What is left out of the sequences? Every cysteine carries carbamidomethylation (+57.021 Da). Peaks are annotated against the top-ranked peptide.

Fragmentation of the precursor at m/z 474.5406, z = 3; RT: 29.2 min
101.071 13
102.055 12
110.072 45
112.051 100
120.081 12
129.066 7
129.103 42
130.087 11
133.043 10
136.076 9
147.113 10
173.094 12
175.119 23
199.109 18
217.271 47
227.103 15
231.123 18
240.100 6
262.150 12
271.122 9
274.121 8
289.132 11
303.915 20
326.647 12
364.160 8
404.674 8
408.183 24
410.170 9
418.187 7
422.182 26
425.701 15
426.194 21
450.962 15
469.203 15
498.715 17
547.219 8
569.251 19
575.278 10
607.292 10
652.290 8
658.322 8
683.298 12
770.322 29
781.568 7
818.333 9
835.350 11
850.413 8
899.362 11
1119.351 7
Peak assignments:
110.072,Imm-H
770.322,y6
422.182,y3
408.183,b3-H2O
175.119,y1
426.194,b3
569.251,y4
498.715,y8 2+
120.081,Imm-F
683.298,y5
262.150,y2
326.647,b5 2+
102.055,Imm-E
289.132,b2
899.362,y7
835.350,b7-H2O
133.043,a1
271.122,b2-H2O
652.290,b5
364.160,int HPE
418.187,b7-H2O 2+
First choice: CKHPESNFCSR (near certain, 99%)
PTMs: only the fixed ones
Formula: C57H88N20O19S2
Calculated mass: 1420.5976 Da
Matched intensity: 42%
Bonds covered: 9 of 10
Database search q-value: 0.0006
Protein's organism: Mus musculus

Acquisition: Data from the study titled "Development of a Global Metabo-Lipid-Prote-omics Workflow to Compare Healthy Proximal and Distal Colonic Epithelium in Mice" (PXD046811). Organism of origin: Mus musculus. The protease here was trypsin. MS2 spectra: HCD, acquired on Q Exactive HF-X.